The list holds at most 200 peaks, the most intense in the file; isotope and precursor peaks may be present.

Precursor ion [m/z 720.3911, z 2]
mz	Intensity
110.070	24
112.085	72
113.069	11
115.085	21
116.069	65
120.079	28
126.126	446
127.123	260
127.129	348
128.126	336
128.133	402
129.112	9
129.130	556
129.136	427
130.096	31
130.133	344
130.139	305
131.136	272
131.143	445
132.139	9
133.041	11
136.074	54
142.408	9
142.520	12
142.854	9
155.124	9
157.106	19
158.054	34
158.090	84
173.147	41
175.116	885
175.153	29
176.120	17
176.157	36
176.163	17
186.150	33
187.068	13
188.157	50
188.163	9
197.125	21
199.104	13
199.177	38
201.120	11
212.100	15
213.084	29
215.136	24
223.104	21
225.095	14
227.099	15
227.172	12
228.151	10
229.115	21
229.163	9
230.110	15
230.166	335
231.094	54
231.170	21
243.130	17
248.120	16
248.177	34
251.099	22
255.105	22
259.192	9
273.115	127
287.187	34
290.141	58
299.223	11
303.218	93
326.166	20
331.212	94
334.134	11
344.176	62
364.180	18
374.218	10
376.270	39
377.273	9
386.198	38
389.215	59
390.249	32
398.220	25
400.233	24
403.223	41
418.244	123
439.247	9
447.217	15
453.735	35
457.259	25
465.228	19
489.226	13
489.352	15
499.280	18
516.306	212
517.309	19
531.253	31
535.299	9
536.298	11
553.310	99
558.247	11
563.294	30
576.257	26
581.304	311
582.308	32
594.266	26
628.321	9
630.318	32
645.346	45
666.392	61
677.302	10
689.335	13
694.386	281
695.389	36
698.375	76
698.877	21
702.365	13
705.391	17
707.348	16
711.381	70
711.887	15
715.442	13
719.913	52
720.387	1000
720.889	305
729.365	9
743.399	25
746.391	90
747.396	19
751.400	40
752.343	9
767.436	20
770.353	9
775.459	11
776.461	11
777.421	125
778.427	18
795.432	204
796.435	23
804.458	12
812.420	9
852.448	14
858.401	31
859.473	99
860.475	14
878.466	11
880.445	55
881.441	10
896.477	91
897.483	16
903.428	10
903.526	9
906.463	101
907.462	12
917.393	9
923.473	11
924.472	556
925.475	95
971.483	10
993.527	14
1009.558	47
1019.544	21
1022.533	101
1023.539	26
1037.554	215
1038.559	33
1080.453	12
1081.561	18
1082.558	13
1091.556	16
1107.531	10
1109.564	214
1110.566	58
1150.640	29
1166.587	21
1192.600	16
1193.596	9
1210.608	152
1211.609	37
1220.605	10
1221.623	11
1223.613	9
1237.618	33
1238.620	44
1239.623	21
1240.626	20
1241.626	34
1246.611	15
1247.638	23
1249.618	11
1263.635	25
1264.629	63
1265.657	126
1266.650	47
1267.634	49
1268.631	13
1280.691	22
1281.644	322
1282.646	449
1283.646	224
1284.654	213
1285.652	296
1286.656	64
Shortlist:
1. (tmt)-TSYLTELIDR | 0.99
Theoretical neutral mass: 1438.7870 Da
Mass error: -13.5 ppm
Explained intensity: 75%
Bonds covered: 9 of 9
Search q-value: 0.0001
Order not shown by the fragments: none
Assigned peaks:
112.085 → R-NH3 immonium
126.126 → reporter
127.123 → reporter
127.129 → reporter
128.126 → reporter
128.133 → reporter
129.112 → R immonium
129.130 → reporter
129.136 → reporter
130.133 → reporter
130.139 → reporter
131.136 → reporter
131.143 → reporter
132.139 → reporter+i
136.074 → Y immonium
157.106 → y(1)-H2O
158.090 → y(1)-NH3
175.116 → y(1)
176.120 → y(1)+i
197.125 → internal LT-H2O
199.177 → internal LI-CO
201.120 → internal ID-CO
213.084 → internal TE-H2O
215.136 → internal LT
223.104 → internal SY-CO
227.172 → internal LI
229.115 → internal ID
230.166 → cleaved tag
231.094 → internal TE
231.170 → cleaved tag+i
243.130 → internal EL
251.099 → internal SY
273.115 → y(2)-NH3
290.141 → y(2)
303.218 → a(1)
326.166 → internal LTE-H2O
331.212 → b(1)
344.176 → internal LTE
364.180 → internal SYL
386.198 → y(3)-NH3
390.249 → a(2)
400.233 → b(2)-H2O
403.223 → y(3)
418.244 → b(2)
457.259 → internal LTEL
465.228 → internal SYLT
499.280 → y(4)-NH3
516.306 → y(4)
517.309 → y(4)+i
553.310 → a(3)
563.294 → b(3)-H2O
581.304 → b(3)
582.308 → b(3)+i
628.321 → y(5)-NH3
645.346 → y(5)
666.392 → a(4)
694.386 → b(4)
695.389 → b(4)+i
711.381 → parent-H2O²⁺
711.887 → parent-H2O²⁺+i
720.387 → parent²⁺
720.889 → parent²⁺+i
729.365 → y(6)-NH3
746.391 → y(6)
747.396 → y(6)+i
767.436 → a(5)
777.421 → b(5)-H2O
778.427 → b(5)-H2O+i
795.432 → b(5)
796.435 → b(5)+i
859.473 → y(7)
860.475 → y(7)+i
896.477 → a(6)
897.483 → a(6)+i
906.463 → b(6)-H2O
907.462 → b(6)-H2O+i
924.472 → b(6)
925.475 → b(6)+i
1009.558 → a(7)
1019.544 → b(7)-H2O
1022.533 → y(8)
1023.539 → y(8)+i
1037.554 → b(7)
1038.559 → b(7)+i
1091.556 → y(9)-H2O
1109.564 → y(9)
1110.566 → y(9)+i
1150.640 → b(8)
1265.657 → b(9)
1266.650 → b(9)+i

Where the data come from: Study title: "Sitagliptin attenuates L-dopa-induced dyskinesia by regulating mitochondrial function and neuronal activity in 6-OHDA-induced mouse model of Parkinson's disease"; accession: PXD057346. The sample was prepared from Mus musculus. The sample: run type: fraction series; material: striatum; mixed conditions: vehicle + L-dopa and sitagliptin + L-dopa; fraction: fraction 01. The digest was prepared with trypsin. Instrument and fragmentation method: Orbitrap Exploris 240, HCD.